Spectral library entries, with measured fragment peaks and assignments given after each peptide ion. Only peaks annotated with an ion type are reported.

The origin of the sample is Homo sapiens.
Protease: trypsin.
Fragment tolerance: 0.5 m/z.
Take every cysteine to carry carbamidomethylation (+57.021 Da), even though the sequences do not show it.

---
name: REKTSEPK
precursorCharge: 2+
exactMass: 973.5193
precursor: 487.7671
masses: [286.0, 345.2, 355.1, 373.0, 442.2, 460.0, 478.7, 515.4, 602.5, 689.5, 731.4, 828.4]
heights: [2, 4, 5, 17, 5, 12, 100, 32, 41, 5, 3, 7]
annotation: ["b2", "y6++", "y3-H2O", "y3", "y4-H2O", "y4", "precursor-H2O++", "b4", "b5", "y6", "b6", "b7"]
How sure: 95%